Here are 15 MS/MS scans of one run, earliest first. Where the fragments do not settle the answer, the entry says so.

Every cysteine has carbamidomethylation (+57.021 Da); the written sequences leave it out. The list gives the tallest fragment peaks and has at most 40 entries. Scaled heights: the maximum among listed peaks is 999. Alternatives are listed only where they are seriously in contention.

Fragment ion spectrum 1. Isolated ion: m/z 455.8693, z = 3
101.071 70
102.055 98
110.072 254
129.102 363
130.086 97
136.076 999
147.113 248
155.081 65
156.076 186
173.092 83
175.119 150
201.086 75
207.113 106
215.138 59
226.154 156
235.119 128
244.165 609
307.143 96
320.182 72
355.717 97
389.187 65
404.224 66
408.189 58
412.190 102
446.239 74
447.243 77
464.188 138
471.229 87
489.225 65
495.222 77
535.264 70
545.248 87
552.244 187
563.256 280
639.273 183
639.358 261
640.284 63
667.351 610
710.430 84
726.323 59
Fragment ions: y1 at 147.113 | y2 at 307.143 | y3 at 408.189 | y4 at 495.222 | y5 at 552.244 | y6 at 639.273 | b2 at 235.119 | b5 at 464.188 | b6 at 563.256 | b7 at 726.323 | y1-H2O at 129.102 | y1-NH3 at 130.086 | b6-H2O at 545.248 | a6 at 535.264 | internal-PG at 155.081 | H immonium at 110.072 | Y immonium at 136.076
Leading candidate: HPGDGVYSGSTCK isolated at M+1 (very high)
Bond coverage: 9 of 12

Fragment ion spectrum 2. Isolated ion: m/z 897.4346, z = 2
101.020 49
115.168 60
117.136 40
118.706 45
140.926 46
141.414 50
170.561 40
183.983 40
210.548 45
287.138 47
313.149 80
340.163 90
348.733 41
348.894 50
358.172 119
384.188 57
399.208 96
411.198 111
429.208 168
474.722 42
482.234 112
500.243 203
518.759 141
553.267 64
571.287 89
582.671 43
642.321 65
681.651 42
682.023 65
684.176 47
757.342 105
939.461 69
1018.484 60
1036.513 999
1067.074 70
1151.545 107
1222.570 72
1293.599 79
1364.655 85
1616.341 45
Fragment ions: y3 at 399.208 | y9 at 939.461 | y10 at 1036.513 | y10^2+ at 518.759 | y11 at 1151.545 | y12 at 1222.570 | y13 at 1293.599 | y14 at 1364.655 | b4 at 287.138 | b5 at 358.172 | b6 at 429.208 | b7 at 500.243 | b8 at 571.287 | b9 at 642.321 | b10 at 757.342 | b5-H2O at 340.163 | b6-H2O at 411.198 | b7-H2O at 482.234 | b8-H2O at 553.267 | internal-PGSA at 313.149
Leading candidate: ASGAAAAAADPPGSALDHSR isolated at M+1 (high)
Bond coverage: 9 of 19

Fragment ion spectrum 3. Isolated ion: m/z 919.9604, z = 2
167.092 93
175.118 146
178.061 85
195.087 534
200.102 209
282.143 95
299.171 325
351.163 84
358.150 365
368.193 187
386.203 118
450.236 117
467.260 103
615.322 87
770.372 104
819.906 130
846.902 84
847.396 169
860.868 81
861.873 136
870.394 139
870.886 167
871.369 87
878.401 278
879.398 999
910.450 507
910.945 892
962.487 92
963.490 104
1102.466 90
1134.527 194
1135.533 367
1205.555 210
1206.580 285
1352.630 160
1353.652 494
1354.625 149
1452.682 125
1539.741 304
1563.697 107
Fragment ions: y1 at 175.118 | y8 at 962.487 | y10 at 1134.527 | y11 at 1205.555 | y12 at 1352.630 | b2 at 200.102 | b3 at 299.171 | b4 at 386.203 | b3-NH3 at 282.143 | b4-H2O at 368.193 | b5-H2O at 467.260 | precursor-NH3^2+ at 910.450 | precursor-NH3^2+ isotope at 910.945 | y8 isotope at 963.490 | y10 isotope at 1135.533
Leading candidate: QAVSVFAGDQSSEIKDR isolated at M+2 (very high)
Bond coverage: 8 of 16

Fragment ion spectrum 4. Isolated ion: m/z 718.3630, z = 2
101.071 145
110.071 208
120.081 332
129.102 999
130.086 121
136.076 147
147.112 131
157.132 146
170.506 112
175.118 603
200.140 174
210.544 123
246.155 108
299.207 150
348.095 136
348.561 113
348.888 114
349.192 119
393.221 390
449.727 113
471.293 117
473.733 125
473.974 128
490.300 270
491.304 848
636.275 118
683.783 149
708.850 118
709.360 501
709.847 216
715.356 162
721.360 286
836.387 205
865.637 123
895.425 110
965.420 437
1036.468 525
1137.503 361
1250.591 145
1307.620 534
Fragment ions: y1 at 175.118 | y3 at 393.221 | y6 at 721.360 | y7 at 836.387 | y8 at 965.420 | y9 at 1036.468 | y10 at 1137.503 | y11 at 1250.591 | y12 at 1307.620 | b3 at 299.207 | b5 at 471.293 | b7 at 715.356 | precursor-H2O^2+ at 709.360 | precursor-NH3^2+ at 709.847 | F immonium at 120.081
Leading candidate: KGLTAEDVNN[Deamidated]AFR (high)
Bond coverage: 9 of 12

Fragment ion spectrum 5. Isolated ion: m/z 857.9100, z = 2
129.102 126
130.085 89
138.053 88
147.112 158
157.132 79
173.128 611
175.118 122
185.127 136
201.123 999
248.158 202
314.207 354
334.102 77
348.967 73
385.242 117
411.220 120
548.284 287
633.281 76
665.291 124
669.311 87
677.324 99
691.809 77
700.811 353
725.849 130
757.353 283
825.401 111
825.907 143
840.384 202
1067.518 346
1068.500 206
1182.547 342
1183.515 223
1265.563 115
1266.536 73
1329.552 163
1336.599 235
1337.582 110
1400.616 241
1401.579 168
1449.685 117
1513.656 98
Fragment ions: y1 at 147.112 | y2 at 248.158 | y3 at 411.220 | y4 at 548.284 | y5 at 677.324 | y6 at 840.384 | y9 at 1067.518 | y10 at 1182.547 | y11 at 1329.552 | y11^2+ at 665.291 | y12 at 1400.616 | y12^2+ at 700.811 | y13^2+ at 757.353 | b2 at 201.123 | b3 at 314.207 | b4 at 385.242 | y1-H2O at 129.102 | y1-NH3 at 130.085 | y12-H2O^2+ at 691.809 | a2 at 173.128 | internal-IA-CO at 157.132 | internal-IA at 185.127
Leading candidate: TVIAM[Oxidation]DGGLYEHYTK isolated at M+1 (very high)
Bond coverage: 11 of 14

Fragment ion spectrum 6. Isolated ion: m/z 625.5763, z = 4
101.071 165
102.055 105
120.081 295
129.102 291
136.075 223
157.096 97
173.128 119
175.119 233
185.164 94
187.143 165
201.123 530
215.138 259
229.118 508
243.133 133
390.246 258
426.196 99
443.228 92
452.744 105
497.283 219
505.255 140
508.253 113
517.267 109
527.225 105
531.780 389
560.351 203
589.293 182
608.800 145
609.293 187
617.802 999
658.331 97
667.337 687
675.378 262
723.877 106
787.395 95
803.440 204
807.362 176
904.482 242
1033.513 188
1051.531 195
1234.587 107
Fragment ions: y1 at 175.119 | y3 at 390.246 | y5 at 560.351 | y6 at 675.378 | y7 at 803.440 | y8 at 904.482 | y8^2+ at 452.744 | y10^2+ at 531.780 | y11^2+ at 589.293 | y12^2+ at 617.802 | y13^2+ at 667.337 | y14^2+ at 723.877 | b2 at 229.118 | b9 at 1051.531 | y12-H2O^2+ at 608.800 | y12-NH3^2+ at 609.293 | y13-H2O^2+ at 658.331 | b9-H2O at 1033.513 | b9-H2O^2+ at 517.267 | a2 at 201.123 | internal-VG-CO at 129.102 | internal-VG at 157.096 | internal-LT-CO at 187.143 | internal-LT at 215.138 | internal-EL at 243.133 | Q immonium at 101.071 | E immonium at 102.055 | Y immonium at 136.075
Leading candidate: VELTKDYTTIVGDGTTQDAVSKR isolated at M+2 (very high)
Bond coverage: 12 of 22

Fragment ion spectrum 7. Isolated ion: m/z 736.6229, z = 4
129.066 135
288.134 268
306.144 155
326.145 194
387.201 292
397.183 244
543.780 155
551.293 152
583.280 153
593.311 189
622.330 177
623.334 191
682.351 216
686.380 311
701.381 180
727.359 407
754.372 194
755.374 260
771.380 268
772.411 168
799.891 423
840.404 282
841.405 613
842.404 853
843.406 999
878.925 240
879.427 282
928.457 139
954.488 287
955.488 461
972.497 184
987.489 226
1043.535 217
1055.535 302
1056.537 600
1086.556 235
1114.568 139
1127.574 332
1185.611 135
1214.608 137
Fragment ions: y6 at 701.381 | y7 at 772.411 | y9 at 972.497 | y10 at 1043.535 | y11 at 1114.568 | y12^2+ at 593.311 | y18^2+ at 771.380 | y19^2+ at 799.891 | y20^2+ at 843.406 | y21^2+ at 878.925 | y22^2+ at 928.457 | b3 at 306.144 | b12 at 987.489 | b13 at 1086.556 | y9-H2O at 954.488 | b3-H2O at 288.134 | b4-H2O at 387.201 | internal-GA at 129.066 | y21^2+ isotope at 879.427 | y9-H2O isotope at 955.488
Leading candidate: FASVPSGGGGGIVVASGGGGGGAAAAAEAPKAEEK isolated at M+2 (high)
Bond coverage: 13 of 34

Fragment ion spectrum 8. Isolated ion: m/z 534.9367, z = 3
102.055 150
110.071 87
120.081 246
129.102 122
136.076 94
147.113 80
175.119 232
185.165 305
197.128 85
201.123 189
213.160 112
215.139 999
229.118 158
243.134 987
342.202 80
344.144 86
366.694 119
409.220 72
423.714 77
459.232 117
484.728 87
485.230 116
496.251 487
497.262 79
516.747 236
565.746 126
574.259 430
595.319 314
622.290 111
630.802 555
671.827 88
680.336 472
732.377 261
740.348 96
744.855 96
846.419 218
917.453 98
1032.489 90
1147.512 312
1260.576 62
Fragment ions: y1 at 175.119 | y3 at 409.220 | y4 at 496.251 | y5 at 595.319 | y6 at 732.377 | y6^2+ at 366.694 | y7 at 846.419 | y7^2+ at 423.714 | y8 at 917.453 | y8^2+ at 459.232 | y9 at 1032.489 | y9^2+ at 516.747 | y10 at 1147.512 | y10^2+ at 574.259 | y11^2+ at 630.802 | y12^2+ at 680.336 | y13^2+ at 744.855 | b2 at 243.134 | b3 at 342.202 | y10-NH3^2+ at 565.746 | y11-NH3^2+ at 622.290 | y12-NH3^2+ at 671.827 | a2 at 215.139 | internal-VL-CO at 185.165 | internal-EV-CO at 201.123 | internal-VL at 213.160 | internal-EV at 229.118 | internal-LDD at 344.144 | E immonium at 102.055 | H immonium at 110.071 | F immonium at 120.081
Leading candidate: LEVLDDANHVSSFR isolated at M+1 (very high)
Bond coverage: 12 of 13

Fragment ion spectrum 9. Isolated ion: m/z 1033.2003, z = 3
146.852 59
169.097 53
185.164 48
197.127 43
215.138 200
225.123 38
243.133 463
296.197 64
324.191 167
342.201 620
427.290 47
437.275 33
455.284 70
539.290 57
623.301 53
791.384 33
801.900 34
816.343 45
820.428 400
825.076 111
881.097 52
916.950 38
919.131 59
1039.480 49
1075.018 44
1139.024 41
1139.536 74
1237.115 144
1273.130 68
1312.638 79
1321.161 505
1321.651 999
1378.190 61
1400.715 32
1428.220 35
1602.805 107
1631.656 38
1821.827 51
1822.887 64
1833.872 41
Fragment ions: y5 at 539.290 | y8 at 820.428 | y15 at 1602.805 | y15^2+ at 801.900 | y17^2+ at 916.950 | b2 at 243.133 | b3 at 342.201 | b4 at 455.284 | b26^2+ at 1378.190 | y25-NH3^2+ at 1312.638 | b2-H2O at 225.123 | b3-H2O at 324.191 | b4-H2O at 437.275 | a2 at 215.138 | a4 at 427.290 | internal-PA at 169.097 | internal-PV at 197.127 | internal-PAPVEE at 623.301
Leading candidate: EIVLPAPVEESVTEPEAEKEVPPSPTHGK isolated at M+2 (high)
Bond coverage: 8 of 28

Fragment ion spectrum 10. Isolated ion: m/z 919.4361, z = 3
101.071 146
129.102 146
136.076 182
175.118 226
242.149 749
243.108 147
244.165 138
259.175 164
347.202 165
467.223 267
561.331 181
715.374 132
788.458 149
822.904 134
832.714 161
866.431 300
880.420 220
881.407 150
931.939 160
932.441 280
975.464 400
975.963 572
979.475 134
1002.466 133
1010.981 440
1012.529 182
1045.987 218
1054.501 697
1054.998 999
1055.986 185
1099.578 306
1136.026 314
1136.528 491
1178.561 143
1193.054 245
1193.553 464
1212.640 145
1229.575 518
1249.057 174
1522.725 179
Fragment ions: y1 at 175.118 | y3 at 347.202 | y5 at 561.331 | y7 at 788.458 | y10 at 1099.578 | y15^2+ at 822.904 | y16^2+ at 866.431 | y17^2+ at 931.939 | y18^2+ at 975.464 | y19^2+ at 1010.981 | y20^2+ at 1054.501 | y21^2+ at 1136.026 | y22^2+ at 1193.054 | b3 at 242.149 | y19-NH3^2+ at 1002.466 | y20-NH3^2+ at 1045.987 | b5-NH3 at 467.223 | a2 at 101.071 | internal-QN at 243.108 | Y immonium at 136.076 | y17^2+ isotope at 932.441 | y18^2+ isotope at 975.963 | y20^2+ isotope at 1054.998 | y21^2+ isotope at 1136.528 | y22^2+ isotope at 1193.553
Leading candidate: GALQNYSASMSTDTDLSSHNLTLATR isolated at M+2 (low) / GALQN[Deamidated]YSASMSTDTDLSSHNLTLATR isolated at M+1 (low) / GALQ[Deamidated]NYSASMSTDTDLSSHNLTLATR isolated at M+1 (very low)
A deamidated peptide is hard to tell from a heavier isotope of the unmodified one.

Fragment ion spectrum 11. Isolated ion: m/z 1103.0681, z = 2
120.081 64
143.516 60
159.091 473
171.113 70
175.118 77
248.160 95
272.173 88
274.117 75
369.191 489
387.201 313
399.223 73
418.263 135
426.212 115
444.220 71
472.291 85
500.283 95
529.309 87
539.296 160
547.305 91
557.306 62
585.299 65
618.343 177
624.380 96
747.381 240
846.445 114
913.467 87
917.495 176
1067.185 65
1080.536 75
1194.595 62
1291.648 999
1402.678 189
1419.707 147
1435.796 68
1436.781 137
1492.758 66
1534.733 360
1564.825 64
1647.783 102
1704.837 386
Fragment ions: y2 at 248.160 | y4 at 418.263 | y5 at 547.305 | y6 at 618.343 | y7 at 747.381 | y8 at 846.445 | y9 at 917.495 | y11 at 1194.595 | y12 at 1291.648 | y13 at 1419.707 | y14 at 1534.733 | y16 at 1704.837 | b3 at 387.201 | b4 at 500.283 | b5 at 557.306 | b8 at 913.467 | y13-NH3 at 1402.678 | b3-H2O at 369.191 | b5-H2O at 539.296 | a4 at 472.291 | a5 at 529.309 | internal-LG at 171.113 | internal-SW at 274.117 | internal-LGLD at 399.223 | internal-SWLG at 444.220 | W immonium at 159.091
Leading candidate: LSWLGLDQPNYAVEAEGLTK isolated at M+1 (very high)
Bond coverage: 14 of 19

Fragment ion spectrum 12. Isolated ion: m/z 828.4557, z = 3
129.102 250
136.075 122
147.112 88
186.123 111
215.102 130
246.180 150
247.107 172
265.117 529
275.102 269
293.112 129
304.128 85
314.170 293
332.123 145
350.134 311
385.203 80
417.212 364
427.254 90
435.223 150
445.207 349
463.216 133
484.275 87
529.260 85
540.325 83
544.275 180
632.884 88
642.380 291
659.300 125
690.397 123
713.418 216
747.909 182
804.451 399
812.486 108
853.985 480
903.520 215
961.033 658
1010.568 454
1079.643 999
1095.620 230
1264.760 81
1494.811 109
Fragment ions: y1 at 147.112 | y2 at 246.180 | y6 at 642.380 | y7 at 713.418 | y8 at 812.486 | y11 at 1079.643 | y11^2+ at 540.325 | y13 at 1264.760 | y13^2+ at 632.884 | y14^2+ at 690.397 | y15 at 1494.811 | y15^2+ at 747.909 | y16^2+ at 804.451 | y17^2+ at 853.985 | y18^2+ at 903.520 | y19^2+ at 961.033 | y20^2+ at 1010.568 | y22^2+ at 1095.620 | b2 at 293.112 | b3 at 350.134 | b4 at 463.216 | y1-H2O at 129.102 | b2-H2O at 275.102 | b3-H2O at 332.123 | b4-H2O at 445.207 | b5-H2O at 544.275 | b6-H2O at 659.300 | a2 at 265.117 | a4 at 435.223 | internal-GK at 186.123 | internal-VD at 215.102 | internal-VDV at 314.170 | internal-LVDV at 427.254 | Y immonium at 136.075
Leading candidate: EYGLVDVVIDDGKPGLVAPLGEVK isolated at M+1 (very high)
Bond coverage: 16 of 23

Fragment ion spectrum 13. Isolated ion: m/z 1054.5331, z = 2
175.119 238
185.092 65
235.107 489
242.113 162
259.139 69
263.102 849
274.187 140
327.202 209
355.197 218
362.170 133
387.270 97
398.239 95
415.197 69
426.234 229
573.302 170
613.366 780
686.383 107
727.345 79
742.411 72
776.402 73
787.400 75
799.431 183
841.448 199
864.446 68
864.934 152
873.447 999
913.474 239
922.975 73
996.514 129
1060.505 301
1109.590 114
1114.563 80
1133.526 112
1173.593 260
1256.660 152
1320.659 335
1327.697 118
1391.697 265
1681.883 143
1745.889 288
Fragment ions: y1 at 175.119 | y2 at 274.187 | y3 at 387.270 | y5 at 613.366 | y6 at 742.411 | y7 at 799.431 | y8 at 913.474 | y9 at 1060.505 | y10 at 1173.593 | y11 at 1320.659 | y12 at 1391.697 | y16 at 1745.889 | y16^2+ at 873.447 | y17^2+ at 922.975 | y18^2+ at 996.514 | b2 at 263.102 | b3 at 362.170 | b8 at 787.400 | y10-CH4SO at 1109.590 | y11-CH4SO at 1256.660 | y12-CH4SO at 1327.697 | y16-CH4SO at 1681.883 | y16-CH4SO^2+ at 841.448 | y16-H2O^2+ at 864.446 | y16-NH3^2+ at 864.934 | a2 at 235.107 | internal-PS at 185.092 | internal-PSG at 242.113 | internal-PSGL at 355.197 | internal-PSGLA at 426.234 | internal-PSGLAF at 573.302
Leading candidate: DFVPSGLAFLM[Oxidation]NGEPEIVR isolated at M+1 (very high)
Bond coverage: 14 of 18

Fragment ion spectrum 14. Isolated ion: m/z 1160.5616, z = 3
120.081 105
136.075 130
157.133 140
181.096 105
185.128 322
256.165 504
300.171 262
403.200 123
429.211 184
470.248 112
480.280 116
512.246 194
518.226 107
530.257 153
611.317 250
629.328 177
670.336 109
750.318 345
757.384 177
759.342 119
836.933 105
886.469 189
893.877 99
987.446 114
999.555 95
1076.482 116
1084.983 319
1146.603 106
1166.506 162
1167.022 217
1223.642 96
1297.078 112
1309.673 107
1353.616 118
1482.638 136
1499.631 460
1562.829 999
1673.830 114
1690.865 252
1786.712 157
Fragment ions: y3 at 470.248 | y6 at 759.342 | y8 at 987.446 | y13 at 1499.631 | y13^2+ at 750.318 | y16 at 1786.712 | y16^2+ at 893.877 | y20^2+ at 1084.983 | y21^2+ at 1166.506 | b2 at 185.128 | b3 at 256.165 | b9 at 886.469 | b10 at 999.555 | b11 at 1146.603 | b12 at 1309.673 | y13-NH3 at 1482.638 | y20-NH3^2+ at 1076.482 | a2 at 157.133 | F immonium at 120.081 | Y immonium at 136.075
Leading candidate: ALALM[Oxidation]GAELLFYPTAIGTEPQDGDLDSSDHWK isolated at M+2 (high)
Bond coverage: 11 of 31

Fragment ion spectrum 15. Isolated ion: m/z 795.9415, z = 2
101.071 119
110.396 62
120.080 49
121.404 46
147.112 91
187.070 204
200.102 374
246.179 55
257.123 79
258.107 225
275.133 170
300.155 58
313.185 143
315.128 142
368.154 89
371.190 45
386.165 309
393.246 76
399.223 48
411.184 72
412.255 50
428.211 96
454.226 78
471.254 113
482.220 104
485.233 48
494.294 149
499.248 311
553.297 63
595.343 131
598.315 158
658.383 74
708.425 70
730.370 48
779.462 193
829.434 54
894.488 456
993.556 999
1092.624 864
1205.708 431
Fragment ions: y1 at 147.112 | y2 at 246.179 | y3 at 393.246 | y4 at 494.294 | y5 at 595.343 | y6 at 708.425 | y7 at 779.462 | y8 at 894.488 | y9 at 993.556 | y10 at 1092.624 | y11 at 1205.708 | b2 at 187.070 | b3 at 258.107 | b4 at 386.165 | b5 at 499.248 | b6 at 598.315 | y12-H2O^2+ at 658.383 | b4-H2O at 368.154 | b5-NH3 at 482.220 | a5 at 471.254 | internal-AQ at 200.102 | internal-DAL at 300.155 | internal-AQL at 313.185 | internal-DAQ at 315.128 | internal-VDAL at 399.223 | internal-AQLV at 412.255 | internal-DAQL at 428.211 | Q immonium at 101.071 | F immonium at 120.080
Leading candidate: ADAQLVVDALTTFVK (very high)
Bond coverage: 13 of 14
Termini: one end was not made by the enzyme

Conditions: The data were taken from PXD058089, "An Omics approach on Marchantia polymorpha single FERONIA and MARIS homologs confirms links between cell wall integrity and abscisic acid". Sample from Marchantia polymorpha. Experimental condition: run type: fraction series; material: thallus with rhizoids; pooled conditions: Tak-1, Tak-2, Mpfer-1, Mpmri-1; extract: strong cation exchange fractionation; fraction: SCX fraction 7. Protein digestion was performed with trypsin. Data were collected with HCD fragmentation on Q Exactive Plus.